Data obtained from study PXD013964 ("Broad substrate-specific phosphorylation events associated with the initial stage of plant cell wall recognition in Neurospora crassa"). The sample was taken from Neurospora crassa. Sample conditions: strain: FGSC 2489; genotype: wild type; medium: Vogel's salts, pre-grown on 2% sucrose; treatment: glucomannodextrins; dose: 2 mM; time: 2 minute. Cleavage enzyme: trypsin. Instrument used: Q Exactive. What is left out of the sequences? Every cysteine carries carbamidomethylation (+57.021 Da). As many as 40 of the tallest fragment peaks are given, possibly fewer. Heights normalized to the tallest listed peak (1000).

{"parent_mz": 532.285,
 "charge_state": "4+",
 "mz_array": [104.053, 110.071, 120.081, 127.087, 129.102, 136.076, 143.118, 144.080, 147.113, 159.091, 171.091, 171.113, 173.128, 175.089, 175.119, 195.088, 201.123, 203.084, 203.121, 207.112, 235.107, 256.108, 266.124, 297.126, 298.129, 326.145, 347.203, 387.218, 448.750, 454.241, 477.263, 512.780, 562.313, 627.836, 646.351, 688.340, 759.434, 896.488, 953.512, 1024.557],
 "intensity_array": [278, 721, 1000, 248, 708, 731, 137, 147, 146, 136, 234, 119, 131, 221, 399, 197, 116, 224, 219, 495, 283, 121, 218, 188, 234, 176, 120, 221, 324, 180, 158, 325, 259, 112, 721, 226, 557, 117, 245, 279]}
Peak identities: 175.119: y1 +R, 347.203: y3 +TA, 646.351: y6 +DAL, 759.434: y7 +I, 896.488: y8 +H, 448.750: y8 2+, 953.512: y9 +G, 477.263: y9 2+, 1024.557: y10 +A, 512.780: y10 2+, 562.313: y11 2+ +V, 627.836: y12 2+ +M, 235.107: b2 +AY, 688.340: b7, 207.112: a2, 143.118: internal GL-CO, 171.113: internal GL, 175.089: internal AM-CO, 195.088: internal GH, 203.084: internal AM, 266.124: internal AGH, 326.145: internal PGNG, 104.053: M immonium, 110.071: H immonium, 136.076: Y immonium
Candidates, best first:
* AYKPGNGLAMVAGHIDALTAR, very high, 99%
Modified residues: none | Calculated mass: 2125.1102 Da | Share of listed intensity explained: 65% | Protein match: Vacuolar aspartyl aminopeptidase Lap4 (NCU04192, Q1K7D9) | Organism: Neurospora crassa